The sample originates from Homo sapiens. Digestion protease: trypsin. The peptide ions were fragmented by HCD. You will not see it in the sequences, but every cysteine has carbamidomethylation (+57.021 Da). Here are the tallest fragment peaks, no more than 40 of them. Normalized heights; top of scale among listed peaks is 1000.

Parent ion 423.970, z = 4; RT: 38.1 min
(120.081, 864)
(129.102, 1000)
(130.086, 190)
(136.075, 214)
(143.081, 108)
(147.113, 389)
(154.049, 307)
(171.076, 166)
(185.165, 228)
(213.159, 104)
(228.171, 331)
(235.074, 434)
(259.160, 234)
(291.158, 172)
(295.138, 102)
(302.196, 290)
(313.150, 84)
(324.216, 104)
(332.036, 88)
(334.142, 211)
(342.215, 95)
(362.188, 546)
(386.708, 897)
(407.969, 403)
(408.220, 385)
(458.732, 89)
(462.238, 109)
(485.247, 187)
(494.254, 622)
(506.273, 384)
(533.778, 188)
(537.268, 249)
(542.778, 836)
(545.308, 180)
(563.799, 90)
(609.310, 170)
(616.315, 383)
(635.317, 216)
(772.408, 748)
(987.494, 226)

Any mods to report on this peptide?
Yes, it is modified: oxidation on M2.

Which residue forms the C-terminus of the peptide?
That is lysine (K).

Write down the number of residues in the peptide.
15 residues long.

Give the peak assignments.
147.113 y1 +K
772.408 y6
386.708 y6²⁺
987.494 y9 +GGT
494.254 y9²⁺
542.778 y10²⁺ +P
362.188 y10³⁺
235.074 b2 +SM[Oxidation]
334.142 b3 +V
462.238 b4 +K
609.310 b5 +F
616.315 b12²⁺
129.102 y1-H2O
130.086 y1-NH3
485.247 y9-H2O²⁺
533.778 y10-H2O²⁺
171.076 b2-CH4SO
545.308 b5-CH4SO
407.969 precursor-CH4SO⁴⁺
228.171 int VK
313.150 int PGGT
120.081 imm(F)
408.220 precursor-CH4SO⁴⁺ M+1

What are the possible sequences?
SM[Oxidation]VKFPGGTPGRWEK
ID confidence: 99%